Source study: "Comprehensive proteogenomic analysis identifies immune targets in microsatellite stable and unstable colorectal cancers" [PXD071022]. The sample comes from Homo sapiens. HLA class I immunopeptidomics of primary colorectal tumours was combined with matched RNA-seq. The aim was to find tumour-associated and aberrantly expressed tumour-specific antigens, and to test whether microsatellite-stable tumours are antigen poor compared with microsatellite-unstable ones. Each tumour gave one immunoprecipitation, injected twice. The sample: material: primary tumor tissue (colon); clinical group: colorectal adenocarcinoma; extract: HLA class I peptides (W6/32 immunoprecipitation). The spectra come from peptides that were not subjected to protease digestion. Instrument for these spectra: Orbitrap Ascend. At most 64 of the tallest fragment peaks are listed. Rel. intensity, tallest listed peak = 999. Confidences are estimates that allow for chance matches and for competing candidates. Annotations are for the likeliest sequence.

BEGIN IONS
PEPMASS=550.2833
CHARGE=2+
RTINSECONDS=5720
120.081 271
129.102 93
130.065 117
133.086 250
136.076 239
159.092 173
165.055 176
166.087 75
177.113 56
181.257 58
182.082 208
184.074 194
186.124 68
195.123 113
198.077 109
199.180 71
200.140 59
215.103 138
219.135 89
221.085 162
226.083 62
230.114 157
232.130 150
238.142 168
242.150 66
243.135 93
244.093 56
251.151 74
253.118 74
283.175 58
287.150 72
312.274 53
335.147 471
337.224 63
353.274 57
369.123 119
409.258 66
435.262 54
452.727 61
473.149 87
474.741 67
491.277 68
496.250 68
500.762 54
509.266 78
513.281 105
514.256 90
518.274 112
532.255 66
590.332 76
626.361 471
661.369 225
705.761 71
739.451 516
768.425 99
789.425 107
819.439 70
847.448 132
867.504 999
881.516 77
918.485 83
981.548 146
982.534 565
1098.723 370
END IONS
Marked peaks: y1+ at 182.082, y2+ at 253.118, b2+ at 251.151, b5+ at 590.332, b6+ at 661.369, b7+ at 847.448, b8+ at 918.485, immonium Y at 136.076, immonium W at 159.092
Possible peptides:
1. HLLPEAWAY [probable, 90%]
Theoretical neutral mass: 1098.5498 Da
Mass error: +2.0 ppm
Intensity explained: 14%
Cleavages seen: 5 of 8
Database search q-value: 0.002
Neutral mass: 1098.552 Da
Order not fixed by the main ion series: H1-L2, L3-E5
Likely also present: NLREILQNV, charge 2, m/z 549.82; its peaks: y2+ at 232.130, b4+ at 513.281, b5+ at 626.361, b6+ at 739.451, b7+ at 867.504, b8+ at 981.548